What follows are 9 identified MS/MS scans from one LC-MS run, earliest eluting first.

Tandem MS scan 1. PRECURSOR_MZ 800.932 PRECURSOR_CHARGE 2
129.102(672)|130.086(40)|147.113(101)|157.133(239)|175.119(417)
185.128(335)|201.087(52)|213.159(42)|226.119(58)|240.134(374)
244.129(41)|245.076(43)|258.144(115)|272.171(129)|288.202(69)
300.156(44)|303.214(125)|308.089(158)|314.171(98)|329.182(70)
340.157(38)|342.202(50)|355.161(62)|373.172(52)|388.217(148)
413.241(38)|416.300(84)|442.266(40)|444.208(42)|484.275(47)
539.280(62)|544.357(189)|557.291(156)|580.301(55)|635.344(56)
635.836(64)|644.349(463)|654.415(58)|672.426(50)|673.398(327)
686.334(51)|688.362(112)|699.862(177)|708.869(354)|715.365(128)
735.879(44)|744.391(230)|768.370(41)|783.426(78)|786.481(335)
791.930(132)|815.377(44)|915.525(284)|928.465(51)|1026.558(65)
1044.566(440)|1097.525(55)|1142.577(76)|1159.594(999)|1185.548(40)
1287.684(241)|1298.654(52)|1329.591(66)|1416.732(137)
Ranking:
  LAEKDEEIEQIKR (0.99)
Residues whose order the peaks leave open: none
Assignments:
129.102(672) "unknown"|130.086(40) "unknown"|147.113(101) "unknown"|157.133(239) "a2"|175.119(417) "y1"
185.128(335) "b2"|201.087(52) "internal-AE"|213.159(42) "unknown"|226.119(58) "unknown"|240.134(374) "internal-EK-H2O"
244.129(41) "internal-KD"|245.076(43) "internal-DE"|258.144(115) "internal-EK"|272.171(129) "unknown"|288.202(69) "unknown"
300.156(44) "unknown"|303.214(125) "y2"|308.089(158) "unknown"|314.171(98) "b3"|329.182(70) "internal-AEK"
340.157(38) "unknown"|342.202(50) "unknown"|355.161(62) "internal-EKD-H2O"|373.172(52) "internal-EKD"|388.217(148) "unknown"
413.241(38) "unknown"|416.300(84) "y3"|442.266(40) "b4"|444.208(42) "internal-AEKD"|484.275(47) "internal-IEQI"
539.280(62) "b5-H2O"|544.357(189) "y4"|557.291(156) "b5"|580.301(55) "y9++"|635.344(56) "y10-H2O++"
635.836(64) "y10-NH3++"|644.349(463) "y10++"|654.415(58) "unknown"|672.426(50) "unknown"|673.398(327) "y5"
686.334(51) "b6"|688.362(112) "unknown"|699.862(177) "y11-H2O++"|708.869(354) "y11++"|715.365(128) "unknown"
735.879(44) "y12-NH3++"|744.391(230) "y12++"|768.370(41) "unknown"|783.426(78) "unknown"|786.481(335) "y6"
791.930(132) "precursor-H2O++"|815.377(44) "b7"|915.525(284) "y7"|928.465(51) "b8"|1026.558(65) "y8-H2O"
1044.566(440) "y8"|1097.525(55) "unknown"|1142.577(76) "y9-NH3"|1159.594(999) "y9"|1185.548(40) "unknown"
1287.684(241) "y10"|1298.654(52) "b11"|1329.591(66) "unknown"|1416.732(137) "y11"

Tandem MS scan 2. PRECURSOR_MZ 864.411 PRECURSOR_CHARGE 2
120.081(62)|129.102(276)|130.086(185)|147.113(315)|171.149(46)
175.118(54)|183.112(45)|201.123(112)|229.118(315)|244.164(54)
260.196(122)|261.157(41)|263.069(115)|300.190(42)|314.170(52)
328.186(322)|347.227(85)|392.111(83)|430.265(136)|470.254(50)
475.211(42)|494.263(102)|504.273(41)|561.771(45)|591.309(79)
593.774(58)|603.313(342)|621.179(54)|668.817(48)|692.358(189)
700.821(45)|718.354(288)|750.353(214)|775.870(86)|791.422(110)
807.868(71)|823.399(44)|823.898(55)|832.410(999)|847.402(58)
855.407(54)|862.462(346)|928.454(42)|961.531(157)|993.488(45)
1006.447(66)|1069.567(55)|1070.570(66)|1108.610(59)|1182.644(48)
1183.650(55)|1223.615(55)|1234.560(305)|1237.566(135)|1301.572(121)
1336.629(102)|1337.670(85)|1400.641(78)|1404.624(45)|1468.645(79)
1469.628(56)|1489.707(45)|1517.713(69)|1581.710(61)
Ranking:
  IDVVDEERYDM[Oxidation]SLK (0.99)
Protein: Troponin I type 2B (skeletal, fast), Tandem duplicate 2 (tnni2b.2, Q6DHP2); Location: 68-81; Residues whose order the peaks leave open: R8-D10
Assignments:
120.081(62) "unknown"|129.102(276) "y1-H2O"|130.086(185) "y1-NH3"|147.113(315) "y1"|171.149(46) "unknown"
175.118(54) "unknown"|183.112(45) "unknown"|201.123(112) "a2"|229.118(315) "b2"|244.164(54) "unknown"
260.196(122) "y2"|261.157(41) "unknown"|263.069(115) "unknown"|300.190(42) "a3"|314.170(52) "internal-DVV"
328.186(322) "b3"|347.227(85) "y3"|392.111(83) "unknown"|430.265(136) "y4-CH4SO"|470.254(50) "unknown"
475.211(42) "unknown"|494.263(102) "y4"|504.273(41) "unknown"|561.771(45) "y9-CH4SO++"|591.309(79) "unknown"
593.774(58) "y9++"|603.313(342) "unknown"|621.179(54) "unknown"|668.817(48) "y11-CH4SO++"|692.358(189) "unknown"
700.821(45) "y11++"|718.354(288) "y12-CH4SO++"|750.353(214) "y12++"|775.870(86) "y13-CH4SO++"|791.422(110) "unknown"
807.868(71) "y13++"|823.399(44) "unknown"|823.898(55) "unknown"|832.410(999) "precursor-CH4SO++"|847.402(58) "unknown"
855.407(54) "precursor-H2O++"|862.462(346) "unknown"|928.454(42) "y7"|961.531(157) "unknown"|993.488(45) "unknown"
1006.447(66) "unknown"|1069.567(55) "unknown"|1070.570(66) "unknown"|1108.610(59) "unknown"|1182.644(48) "unknown"
1183.650(55) "unknown"|1223.615(55) "unknown"|1234.560(305) "b10"|1237.566(135) "y10-CH4SO"|1301.572(121) "y10"
1336.629(102) "y11-CH4SO"|1337.670(85) "unknown"|1400.641(78) "y11"|1404.624(45) "b12-CH4SO"|1468.645(79) "unknown"
1469.628(56) "unknown"|1489.707(45) "unknown"|1517.713(69) "b13-CH4SO"|1581.710(61) "b13"
Apparently also in the isolation window: M[Oxidation]DENDFVAVTSTNAAK/2 at m/z 864.89, with b2 263.069, b3 392.111, y6 591.309, b5 621.179, y7 692.358, y8 791.422, y9 862.462, y10 961.531, y13 1337.670

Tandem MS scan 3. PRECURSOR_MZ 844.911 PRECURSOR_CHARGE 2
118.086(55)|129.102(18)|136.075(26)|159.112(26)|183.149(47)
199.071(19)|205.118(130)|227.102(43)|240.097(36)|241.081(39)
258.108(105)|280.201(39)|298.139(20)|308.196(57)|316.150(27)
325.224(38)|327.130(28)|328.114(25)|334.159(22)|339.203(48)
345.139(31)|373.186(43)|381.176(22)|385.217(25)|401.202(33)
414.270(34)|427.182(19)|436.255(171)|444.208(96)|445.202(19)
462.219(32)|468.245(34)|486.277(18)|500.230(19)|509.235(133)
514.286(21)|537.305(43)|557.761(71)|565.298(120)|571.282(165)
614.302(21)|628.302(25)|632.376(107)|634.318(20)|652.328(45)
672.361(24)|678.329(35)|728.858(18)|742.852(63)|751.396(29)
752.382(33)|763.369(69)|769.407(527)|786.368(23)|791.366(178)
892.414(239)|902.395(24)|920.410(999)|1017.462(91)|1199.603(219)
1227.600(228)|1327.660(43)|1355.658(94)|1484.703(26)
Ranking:
  VERADGYEPPIQESV (0.99)
Protein: Small ribosomal subunit protein eS1 (rps3a, Q6PBY1); Location: 253-267; Residues whose order the peaks leave open: V1-R3, A4-D5
Assignments:
118.086(55) "y1"|129.102(18) "unknown"|136.075(26) "imm(Y)"|159.112(26) "unknown"|183.149(47) "unknown"
199.071(19) "unknown"|205.118(130) "y2"|227.102(43) "internal-EP"|240.097(36) "internal-QE-H2O"|241.081(39) "unknown"
258.108(105) "internal-QE"|280.201(39) "unknown"|298.139(20) "unknown"|308.196(57) "internal-PPI"|316.150(27) "y3-H2O"
325.224(38) "unknown"|327.130(28) "internal-QES-H2O"|328.114(25) "unknown"|334.159(22) "y3"|339.203(48) "internal-PIQ"
345.139(31) "internal-QES"|373.186(43) "unknown"|381.176(22) "unknown"|385.217(25) "b3"|401.202(33) "unknown"
414.270(34) "unknown"|427.182(19) "unknown"|436.255(171) "internal-PPIQ"|444.208(96) "y4-H2O"|445.202(19) "unknown"
462.219(32) "y4"|468.245(34) "internal-PIQE"|486.277(18) "unknown"|500.230(19) "b9-H2O++"|509.235(133) "b9++"
514.286(21) "unknown"|537.305(43) "unknown"|557.761(71) "b10++"|565.298(120) "internal-PPIQE"|571.282(165) "b5"
614.302(21) "b11++"|628.302(25) "b6"|632.376(107) "unknown"|634.318(20) "unknown"|652.328(45) "internal-PPIQES"
672.361(24) "y6"|678.329(35) "b12++"|728.858(18) "unknown"|742.852(63) "b13++"|751.396(29) "y7-H2O"
752.382(33) "y7-NH3"|763.369(69) "a7"|769.407(527) "y7"|786.368(23) "b14++"|791.366(178) "b7"
892.414(239) "a8"|902.395(24) "b8-H2O"|920.410(999) "b8"|1017.462(91) "b9"|1199.603(219) "a11"
1227.600(228) "b11"|1327.660(43) "a12"|1355.658(94) "b12"|1484.703(26) "b13"

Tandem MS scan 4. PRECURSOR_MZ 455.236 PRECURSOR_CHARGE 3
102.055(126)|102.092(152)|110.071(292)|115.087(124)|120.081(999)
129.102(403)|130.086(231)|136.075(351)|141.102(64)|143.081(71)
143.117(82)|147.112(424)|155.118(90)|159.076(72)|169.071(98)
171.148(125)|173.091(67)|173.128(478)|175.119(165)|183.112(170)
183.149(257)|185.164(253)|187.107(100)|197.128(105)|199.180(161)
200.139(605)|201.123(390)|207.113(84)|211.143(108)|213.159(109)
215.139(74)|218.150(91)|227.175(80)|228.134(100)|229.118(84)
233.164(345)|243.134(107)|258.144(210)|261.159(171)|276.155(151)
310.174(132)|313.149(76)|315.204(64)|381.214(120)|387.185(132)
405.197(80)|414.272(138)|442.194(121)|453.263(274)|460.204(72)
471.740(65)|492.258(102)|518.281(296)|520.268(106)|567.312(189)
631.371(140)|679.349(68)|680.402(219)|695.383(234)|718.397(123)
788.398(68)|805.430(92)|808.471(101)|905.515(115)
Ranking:
  TGTAEVSSILEEK (0.99)
Protein: ATP synthase subunit alpha (atp5fa1, Q08BA1); Location: 45-57; Residues whose order the peaks leave open: T1-G2, T3-E5
Assignments:
102.055(126) "imm(E)"|102.092(152) "unknown"|110.071(292) "unknown"|115.087(124) "unknown"|120.081(999) "unknown"
129.102(403) "y1-H2O"|130.086(231) "y1-NH3"|136.075(351) "unknown"|141.102(64) "unknown"|143.081(71) "unknown"
143.117(82) "unknown"|147.112(424) "y1"|155.118(90) "unknown"|159.076(72) "b2"|169.071(98) "unknown"
171.148(125) "unknown"|173.091(67) "unknown"|173.128(478) "unknown"|175.119(165) "unknown"|183.112(170) "unknown"
183.149(257) "unknown"|185.164(253) "unknown"|187.107(100) "unknown"|197.128(105) "unknown"|199.180(161) "unknown"
200.139(605) "unknown"|201.123(390) "unknown"|207.113(84) "unknown"|211.143(108) "unknown"|213.159(109) "unknown"
215.139(74) "unknown"|218.150(91) "unknown"|227.175(80) "unknown"|228.134(100) "unknown"|229.118(84) "unknown"
233.164(345) "unknown"|243.134(107) "unknown"|258.144(210) "y2-H2O"|261.159(171) "unknown"|276.155(151) "y2"
310.174(132) "unknown"|313.149(76) "b4-H2O"|315.204(64) "unknown"|381.214(120) "unknown"|387.185(132) "y3-H2O"
405.197(80) "y3"|414.272(138) "unknown"|442.194(121) "b5-H2O"|453.263(274) "unknown"|460.204(72) "b5"
471.740(65) "unknown"|492.258(102) "unknown"|518.281(296) "y4"|520.268(106) "unknown"|567.312(189) "unknown"
631.371(140) "y5"|679.349(68) "unknown"|680.402(219) "unknown"|695.383(234) "unknown"|718.397(123) "y6"
788.398(68) "y7-NH3"|805.430(92) "y7"|808.471(101) "unknown"|905.515(115) "unknown"

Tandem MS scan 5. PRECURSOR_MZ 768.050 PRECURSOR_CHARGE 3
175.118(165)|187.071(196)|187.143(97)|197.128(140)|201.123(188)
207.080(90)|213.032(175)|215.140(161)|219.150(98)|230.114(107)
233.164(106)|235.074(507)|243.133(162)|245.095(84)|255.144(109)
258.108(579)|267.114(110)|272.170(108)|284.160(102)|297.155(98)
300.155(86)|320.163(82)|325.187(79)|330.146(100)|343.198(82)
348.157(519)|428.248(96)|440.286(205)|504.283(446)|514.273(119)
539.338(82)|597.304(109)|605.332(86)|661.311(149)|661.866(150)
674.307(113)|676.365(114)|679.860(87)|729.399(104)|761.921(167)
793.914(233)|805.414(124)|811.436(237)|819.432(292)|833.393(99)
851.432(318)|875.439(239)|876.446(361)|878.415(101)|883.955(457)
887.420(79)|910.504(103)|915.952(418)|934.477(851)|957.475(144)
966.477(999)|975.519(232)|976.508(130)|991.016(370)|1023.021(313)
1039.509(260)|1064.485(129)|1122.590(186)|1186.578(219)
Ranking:
  AGELTEDEVERVVTIM[Oxidation]QNPR (0.99)
Protein: Small ribosomal subunit protein uS13 (rps18, Q8JGS9); Location: 56-75; Residues whose order the peaks leave open: A1-E3, E10-V13, T14-I15, Q17-N18
Assignments:
175.118(165) "y1"|187.071(196) "unknown"|187.143(97) "unknown"|197.128(140) "unknown"|201.123(188) "unknown"
207.080(90) "unknown"|213.032(175) "unknown"|215.140(161) "unknown"|219.150(98) "unknown"|230.114(107) "a3"
233.164(106) "unknown"|235.074(507) "unknown"|243.133(162) "unknown"|245.095(84) "unknown"|255.144(109) "y2-NH3"
258.108(579) "b3"|267.114(110) "unknown"|272.170(108) "y2"|284.160(102) "unknown"|297.155(98) "unknown"
300.155(86) "internal-GEL"|320.163(82) "unknown"|325.187(79) "unknown"|330.146(100) "unknown"|343.198(82) "unknown"
348.157(519) "unknown"|428.248(96) "unknown"|440.286(205) "unknown"|504.283(446) "unknown"|514.273(119) "y4"
539.338(82) "unknown"|597.304(109) "unknown"|605.332(86) "unknown"|661.311(149) "y5"|661.866(150) "unknown"
674.307(113) "unknown"|676.365(114) "unknown"|679.860(87) "y11++"|729.399(104) "y12++"|761.921(167) "y13-CH4SO++"
793.914(233) "y13++"|805.414(124) "unknown"|811.436(237) "y7-CH4SO"|819.432(292) "y14-CH4SO++"|833.393(99) "unknown"
851.432(318) "y14++"|875.439(239) "y7"|876.446(361) "unknown"|878.415(101) "unknown"|883.955(457) "y15-CH4SO++"
887.420(79) "unknown"|910.504(103) "y8-CH4SO"|915.952(418) "y15++"|934.477(851) "y16-CH4SO++"|957.475(144) "y8-NH3"
966.477(999) "y16++"|975.519(232) "unknown"|976.508(130) "unknown"|991.016(370) "y17-CH4SO++"|1023.021(313) "y17++"
1039.509(260) "unknown"|1064.485(129) "unknown"|1122.590(186) "unknown"|1186.578(219) "unknown"

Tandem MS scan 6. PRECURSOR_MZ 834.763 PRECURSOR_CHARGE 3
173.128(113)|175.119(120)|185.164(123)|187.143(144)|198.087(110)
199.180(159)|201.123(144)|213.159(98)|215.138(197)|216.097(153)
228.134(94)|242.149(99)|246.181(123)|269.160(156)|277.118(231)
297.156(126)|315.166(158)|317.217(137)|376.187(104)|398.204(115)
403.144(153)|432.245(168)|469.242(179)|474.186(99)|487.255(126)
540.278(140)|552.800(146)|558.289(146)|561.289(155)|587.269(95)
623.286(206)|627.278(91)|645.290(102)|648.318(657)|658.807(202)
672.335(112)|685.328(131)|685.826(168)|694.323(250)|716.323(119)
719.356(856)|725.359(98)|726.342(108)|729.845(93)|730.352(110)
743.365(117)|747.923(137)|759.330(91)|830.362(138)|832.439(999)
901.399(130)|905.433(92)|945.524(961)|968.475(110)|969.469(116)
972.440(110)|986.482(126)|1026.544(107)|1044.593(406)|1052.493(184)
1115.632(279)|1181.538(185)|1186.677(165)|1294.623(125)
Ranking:
  GGTVTAANASGVSDGAAAVIIASEDAVK (0.99)
Protein: 3-ketoacyl-CoA thiolase, mitochondrial (acaa2, Q7ZVG1); Location: 242-269; Residues whose order the peaks leave open: G1-T3, T5-A6, S10-V12, S13-A16, V27-K28
Assignments:
173.128(113) "internal-TV-CO"|175.119(120) "unknown"|185.164(123) "internal-VI-CO"|187.143(144) "unknown"|198.087(110) "b3-H2O"
199.180(159) "unknown"|201.123(144) "internal-TV"|213.159(98) "internal-VI"|215.138(197) "unknown"|216.097(153) "b3"
228.134(94) "unknown"|242.149(99) "internal-AAV"|246.181(123) "y2"|269.160(156) "unknown"|277.118(231) "unknown"
297.156(126) "b4-H2O"|315.166(158) "b4"|317.217(137) "y3"|376.187(104) "unknown"|398.204(115) "b5-H2O"
403.144(153) "internal-ASED"|432.245(168) "y4"|469.242(179) "b6-H2O"|474.186(99) "unknown"|487.255(126) "b6"
540.278(140) "b7-H2O"|552.800(146) "unknown"|558.289(146) "b7"|561.289(155) "y5"|587.269(95) "unknown"
623.286(206) "unknown"|627.278(91) "unknown"|645.290(102) "unknown"|648.318(657) "y6"|658.807(202) "unknown"
672.335(112) "b8"|685.328(131) "unknown"|685.826(168) "unknown"|694.323(250) "unknown"|716.323(119) "unknown"
719.356(856) "y7"|725.359(98) "b9-H2O"|726.342(108) "b9-NH3"|729.845(93) "unknown"|730.352(110) "unknown"
743.365(117) "b9"|747.923(137) "unknown"|759.330(91) "unknown"|830.362(138) "unknown"|832.439(999) "y8"
901.399(130) "unknown"|905.433(92) "unknown"|945.524(961) "y9"|968.475(110) "b12-H2O"|969.469(116) "b12-NH3"
972.440(110) "unknown"|986.482(126) "b12"|1026.544(107) "unknown"|1044.593(406) "y10"|1052.493(184) "unknown"
1115.632(279) "y11"|1181.538(185) "unknown"|1186.677(165) "y12"|1294.623(125) "unknown"

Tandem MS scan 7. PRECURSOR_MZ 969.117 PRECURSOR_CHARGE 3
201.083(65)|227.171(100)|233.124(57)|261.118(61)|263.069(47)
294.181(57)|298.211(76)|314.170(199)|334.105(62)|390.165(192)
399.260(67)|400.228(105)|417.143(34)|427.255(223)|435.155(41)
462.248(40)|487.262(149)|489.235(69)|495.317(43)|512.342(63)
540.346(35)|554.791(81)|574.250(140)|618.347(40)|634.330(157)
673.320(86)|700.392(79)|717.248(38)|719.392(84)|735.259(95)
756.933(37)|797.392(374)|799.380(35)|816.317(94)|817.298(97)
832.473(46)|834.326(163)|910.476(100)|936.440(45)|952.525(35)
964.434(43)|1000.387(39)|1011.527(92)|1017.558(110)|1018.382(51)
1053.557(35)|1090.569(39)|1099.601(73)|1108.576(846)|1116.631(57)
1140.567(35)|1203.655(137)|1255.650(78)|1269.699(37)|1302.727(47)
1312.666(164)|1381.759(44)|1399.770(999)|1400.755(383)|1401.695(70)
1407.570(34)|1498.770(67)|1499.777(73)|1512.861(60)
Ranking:
  M[Oxidation]DATANDVPSPYEVSGFPTIYFSPAGR (0.99)
Protein: Protein disulfide-isomerase (pdia3, A0A8M1NXI0); Location: 424-450; Residues whose order the peaks leave open: M1-D2, A5-D7, P9-E13, V14-S15, P24-R27
Assignments:
201.083(65) "unknown"|227.171(100) "unknown"|233.124(57) "unknown"|261.118(61) "unknown"|263.069(47) "b2"
294.181(57) "unknown"|298.211(76) "unknown"|314.170(199) "unknown"|334.105(62) "b3"|390.165(192) "internal-PYE"
399.260(67) "unknown"|400.228(105) "y4"|417.143(34) "b4-H2O"|427.255(223) "unknown"|435.155(41) "b4"
462.248(40) "unknown"|487.262(149) "y5"|489.235(69) "internal-PYEV"|495.317(43) "unknown"|512.342(63) "unknown"
540.346(35) "unknown"|554.791(81) "y10++"|574.250(140) "internal-PSPYE"|618.347(40) "unknown"|634.330(157) "y6"
673.320(86) "internal-PSPYEV"|700.392(79) "unknown"|717.248(38) "b7-H2O"|719.392(84) "unknown"|735.259(95) "b7"
756.933(37) "unknown"|797.392(374) "y7"|799.380(35) "unknown"|816.317(94) "b8-H2O"|817.298(97) "b8-NH3"
832.473(46) "unknown"|834.326(163) "b8"|910.476(100) "y8"|936.440(45) "unknown"|952.525(35) "unknown"
964.434(43) "unknown"|1000.387(39) "unknown"|1011.527(92) "y9"|1017.558(110) "unknown"|1018.382(51) "unknown"
1053.557(35) "unknown"|1090.569(39) "y10-H2O"|1099.601(73) "unknown"|1108.576(846) "y10"|1116.631(57) "unknown"
1140.567(35) "unknown"|1203.655(137) "unknown"|1255.650(78) "y11"|1269.699(37) "unknown"|1302.727(47) "unknown"
1312.666(164) "y12"|1381.759(44) "unknown"|1399.770(999) "unknown"|1400.755(383) "unknown"|1401.695(70) "unknown"
1407.570(34) "b13"|1498.770(67) "y14"|1499.777(73) "y14 isotope"|1512.861(60) "unknown"
Apparently also in the isolation window: LLAELPVSVNALTGVDLSK/2 at m/z 970.06, with b3 298.211, b4 427.255, y6 618.347, y7 719.392, y8 832.473, y10 1017.558, y11 1116.631, y12 1203.655, y13 1302.727, y14 1399.770, y15 1512.861

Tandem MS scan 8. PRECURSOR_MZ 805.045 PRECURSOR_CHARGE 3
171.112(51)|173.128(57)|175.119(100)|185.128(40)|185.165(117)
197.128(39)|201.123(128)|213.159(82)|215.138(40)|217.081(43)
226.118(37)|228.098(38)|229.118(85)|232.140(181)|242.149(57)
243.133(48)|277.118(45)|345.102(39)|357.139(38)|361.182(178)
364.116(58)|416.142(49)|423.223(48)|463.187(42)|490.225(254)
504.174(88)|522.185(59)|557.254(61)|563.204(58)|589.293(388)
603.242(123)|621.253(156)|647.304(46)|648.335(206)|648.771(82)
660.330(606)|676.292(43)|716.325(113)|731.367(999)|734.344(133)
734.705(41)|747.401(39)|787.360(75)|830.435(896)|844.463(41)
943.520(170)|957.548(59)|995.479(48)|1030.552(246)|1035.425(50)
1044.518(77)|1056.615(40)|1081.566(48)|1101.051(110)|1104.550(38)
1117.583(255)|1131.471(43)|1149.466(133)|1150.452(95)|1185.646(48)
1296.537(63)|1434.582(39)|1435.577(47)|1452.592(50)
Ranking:
  SASEM[Oxidation]VLADDNFSSIVAAVEEGR (0.99)
Residues whose order the peaks leave open: S1-M5, A8-D10
Assignments:
171.112(51) "internal-VA"|173.128(57) "internal-SI-CO"|175.119(100) "y1"|185.128(40) "internal-LA"|185.165(117) "internal-VL-CO"
197.128(39) "unknown"|201.123(128) "internal-SI"|213.159(82) "internal-VL"|215.138(40) "unknown"|217.081(43) "internal-SE"
226.118(37) "unknown"|228.098(38) "b3-H2O"|229.118(85) "internal-VE"|232.140(181) "y2"|242.149(57) "internal-VAA"
243.133(48) "unknown"|277.118(45) "unknown"|345.102(39) "internal-DDN"|357.139(38) "b4-H2O"|361.182(178) "y3"
364.116(58) "internal-SEM[Oxidation]"|416.142(49) "internal-ADDN"|423.223(48) "unknown"|463.187(42) "internal-SEM[Oxidation]V"|490.225(254) "y4"
504.174(88) "b5-H2O"|522.185(59) "b5"|557.254(61) "b6-CH4SO"|563.204(58) "unknown"|589.293(388) "y5"
603.242(123) "b6-H2O"|621.253(156) "b6"|647.304(46) "unknown"|648.335(206) "unknown"|648.771(82) "unknown"
660.330(606) "y6"|676.292(43) "unknown"|716.325(113) "b7-H2O"|731.367(999) "y7"|734.344(133) "b7"
734.705(41) "unknown"|747.401(39) "unknown"|787.360(75) "b8-H2O"|830.435(896) "y8"|844.463(41) "unknown"
943.520(170) "y9"|957.548(59) "unknown"|995.479(48) "unknown"|1030.552(246) "y10"|1035.425(50) "b10"
1044.518(77) "unknown"|1056.615(40) "unknown"|1081.566(48) "unknown"|1101.051(110) "unknown"|1104.550(38) "unknown"
1117.583(255) "y11"|1131.471(43) "b11-H2O"|1149.466(133) "b11"|1150.452(95) "unknown"|1185.646(48) "unknown"
1296.537(63) "b12"|1434.582(39) "unknown"|1435.577(47) "unknown"|1452.592(50) "b14-H2O"

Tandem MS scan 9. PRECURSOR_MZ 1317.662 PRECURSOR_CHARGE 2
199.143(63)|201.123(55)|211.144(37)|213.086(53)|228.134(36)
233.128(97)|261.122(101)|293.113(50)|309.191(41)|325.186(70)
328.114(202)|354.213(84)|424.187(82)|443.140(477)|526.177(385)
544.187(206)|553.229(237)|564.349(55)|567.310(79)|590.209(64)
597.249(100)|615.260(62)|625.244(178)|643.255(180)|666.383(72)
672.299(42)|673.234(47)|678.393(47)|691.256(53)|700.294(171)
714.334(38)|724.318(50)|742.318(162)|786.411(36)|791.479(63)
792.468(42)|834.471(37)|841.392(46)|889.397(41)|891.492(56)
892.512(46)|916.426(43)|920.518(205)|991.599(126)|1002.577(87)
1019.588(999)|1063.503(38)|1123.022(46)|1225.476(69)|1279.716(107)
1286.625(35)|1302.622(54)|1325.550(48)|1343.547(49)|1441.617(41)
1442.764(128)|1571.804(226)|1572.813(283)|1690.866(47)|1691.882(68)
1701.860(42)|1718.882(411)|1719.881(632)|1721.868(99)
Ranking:
  KGPAPLNLEVPYYEFPDDDTVVVG (0.90)
Protein: Cytochrome b-c1 complex subunit Rieske, mitochondrial (uqcrfs1, A7MCR1); Location: 250-273; Residues whose order the peaks leave open: K1-A4, P5-L6, P11-Y12, P16-G24
Assignments:
199.143(63) "unknown"|201.123(55) "unknown"|211.144(37) "unknown"|213.086(53) "unknown"|228.134(36) "unknown"
233.128(97) "unknown"|261.122(101) "unknown"|293.113(50) "unknown"|309.191(41) "unknown"|325.186(70) "internal-PLN"
328.114(202) "internal-PDD"|354.213(84) "b4"|424.187(82) "internal-PYY"|443.140(477) "internal-PDDD"|526.177(385) "unknown"
544.187(206) "internal-PDDDT"|553.229(237) "internal-PYYE"|564.349(55) "b6"|567.310(79) "internal-PLNLE"|590.209(64) "unknown"
597.249(100) "unknown"|615.260(62) "unknown"|625.244(178) "unknown"|643.255(180) "internal-PDDDTV"|666.383(72) "internal-PLNLEV"
672.299(42) "unknown"|673.234(47) "unknown"|678.393(47) "b7"|691.256(53) "unknown"|700.294(171) "internal-PYYEF"
714.334(38) "unknown"|724.318(50) "unknown"|742.318(162) "unknown"|786.411(36) "b14++"|791.479(63) "b8"
792.468(42) "unknown"|834.471(37) "unknown"|841.392(46) "unknown"|889.397(41) "unknown"|891.492(56) "unknown"
892.512(46) "unknown"|916.426(43) "y9"|920.518(205) "b9"|991.599(126) "a10"|1002.577(87) "b10-NH3"
1019.588(999) "b10"|1063.503(38) "y10"|1123.022(46) "b20-NH3++"|1225.476(69) "unknown"|1279.716(107) "b12"
1286.625(35) "unknown"|1302.622(54) "unknown"|1325.550(48) "unknown"|1343.547(49) "unknown"|1441.617(41) "unknown"
1442.764(128) "b13"|1571.804(226) "b14"|1572.813(283) "b14 isotope"|1690.866(47) "unknown"|1691.882(68) "unknown"
1701.860(42) "b15-NH3"|1718.882(411) "b15"|1719.881(632) "b15 isotope"|1721.868(99) "unknown"

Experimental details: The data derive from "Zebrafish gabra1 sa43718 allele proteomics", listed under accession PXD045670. organism=Danio rerio. Experimental condition: material: whole brain homogenate. Protease used: trypsin. Mass spectrometer used: Q Exactive.